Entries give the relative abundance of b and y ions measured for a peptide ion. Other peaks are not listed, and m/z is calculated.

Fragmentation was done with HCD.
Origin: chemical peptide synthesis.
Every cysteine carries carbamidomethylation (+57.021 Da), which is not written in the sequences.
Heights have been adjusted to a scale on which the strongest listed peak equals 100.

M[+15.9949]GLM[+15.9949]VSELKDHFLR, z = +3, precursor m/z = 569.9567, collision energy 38
175.119	100	y1
205.064	21	b2
286.669	11	y4^2
288.203	11	y2
318.148	27	b3
344.182	7	y5^2
408.230	9	y6^2
435.271	29	y3
464.772	21	y7^2
465.184	7	b4
529.293	7	y8^2
572.330	82	y4
572.809	34	y9^2
622.343	29	y10^2
687.357	100	y5
695.861	12	y11^2
815.452	37	y6
928.536	19	y7
1057.579	8	y8
1144.611	21	y9

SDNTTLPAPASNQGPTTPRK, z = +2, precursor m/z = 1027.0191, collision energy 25
317.109	1	b3
400.267	9	y3
418.157	3	b4
501.314	1	y4
519.205	5	b5
627.333	6	y12^2
632.289	10	b6
699.415	4	y6
711.378	33	y14^2
756.436	4	y7
767.920	14	y15^2
800.378	5	b8
818.444	4	y16^2
868.968	2	y17^2
925.990	12	y18^2
953.966	1	b19^2
968.468	2	b10
998.538	2	y9
1085.570	5	y10
1156.607	1	y11
1253.660	29	y12
1297.602	1	b13
1324.697	4	y13
1421.750	100	y14
1534.834	7	y15
1635.881	3	y16
1653.771	2	b17

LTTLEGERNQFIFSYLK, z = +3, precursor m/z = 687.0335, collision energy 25
147.113	15	y1
215.139	45	b2
260.197	5	y2
510.292	5	y4
571.794	4	b10^2
657.361	12	y5
658.362	11	y10^2
722.883	7	y11^2
751.394	54	y12^2
770.445	10	y6
815.915	66	y13^2
872.457	41	y14^2
900.452	6	b15^2
917.513	14	y7
922.981	100	y15^2
973.505	38	y16^2

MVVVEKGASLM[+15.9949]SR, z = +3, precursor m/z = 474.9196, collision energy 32
175.119	26	y1
205.097	8	y3^2
231.116	56	b2
262.151	4	y2
330.185	5	b3
409.186	11	y3
433.232	51	y8^2
497.753	30	y9^2
522.270	9	y4
547.287	51	y10^2
596.821	68	y11^2
609.302	22	y5
624.820	4	b12^2
646.356	31	y12^2
680.340	15	y6
737.361	100	y7
865.456	30	y8
994.499	27	y9
1093.567	5	y10

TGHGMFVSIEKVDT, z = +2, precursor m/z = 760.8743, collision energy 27
120.066	11	y1
235.092	14	y2
296.135	50	b3
353.157	27	b4
462.256	30	y4
484.197	35	b5
591.298	28	y5
594.298	17	b11^2
631.266	29	b6
643.832	100	b12^2
681.840	53	y12^2
701.345	87	b13^2
710.350	16	y13^2
730.334	52	b7
791.415	26	y7
817.366	21	b8
890.483	12	y8
930.450	21	b9
1037.551	20	y9
1059.493	53	b10
1168.592	11	y10
1187.588	12	b11
1225.613	30	y11

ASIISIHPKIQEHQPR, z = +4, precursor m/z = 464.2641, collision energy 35
159.076	19	b2
175.119	7	y1
269.148	7	y4^2
272.172	23	y2
333.670	1	y5^2
378.212	4	y9^3
397.699	2	y6^2
400.230	14	y3
423.899	38	y10^3
454.241	9	y7^2
461.593	4	y11^3
485.609	1	b13^3
490.604	27	y12^3
518.288	14	y8^2
528.295	26	b14^3
528.299	26	y13^3
537.289	18	y4
565.993	1	y14^3
566.815	100	y9^2
595.004	1	y15^3
635.344	28	y10^2
666.332	9	y5
691.886	4	y11^2
735.402	28	y12^2
791.939	15	b14^2
791.944	15	y13^2
794.390	13	y6
907.474	12	y7
1035.569	6	y8
1132.622	31	y9
1269.681	1	y10

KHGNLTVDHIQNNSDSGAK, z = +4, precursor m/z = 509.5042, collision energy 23
147.113	6	y1
218.150	2	y2
219.116	3	b4^2
239.119	2	y5^2
266.161	3	b2
275.171	5	y3
275.658	21	b5^2
282.635	7	y6^2
323.183	2	b3
326.182	43	b6^2
339.656	6	y7^2
362.203	40	y4
372.537	4	b10^3
375.716	7	b7^2
396.678	3	y8^2
415.223	14	b11^3
433.230	2	b8^2
437.226	5	b4
453.237	12	b12^3
460.707	4	y9^2
477.230	63	y5
491.252	23	b13^3
495.902	7	y14^3
501.759	34	b9^2
517.249	7	y10^2
520.262	20	b14^3
533.597	3	y15^3
550.310	14	b5
558.301	11	b10^2
558.605	6	b15^3
564.262	62	y6
585.779	4	y11^2
622.331	30	b11^2
630.301	4	b18^3
636.305	10	y18^3
643.292	25	y12^2
651.357	7	b6
678.305	14	y7
679.352	50	b12^2
692.826	100	y13^2
736.374	26	b13^2
743.350	51	y14^2
779.890	3	b14^2
792.348	14	y8
799.892	4	y15^2
837.403	3	b15^2
865.453	2	b8
920.407	6	y9
1033.491	2	y10

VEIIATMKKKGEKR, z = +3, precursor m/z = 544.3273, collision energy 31
175.119	9	y1
229.118	50	b2
303.214	10	y2
342.202	12	b3
437.285	1	y7^2
489.278	6	y4
502.805	3	y8^2
553.329	13	y9^2
588.848	49	y10^2
600.363	1	b11^2
617.373	5	y5
645.390	60	y11^2
701.932	100	y12^2
728.931	1	b13^2
745.468	5	y6
766.453	41	y13^2
873.563	3	y7
1004.603	1	y8
1176.688	2	y10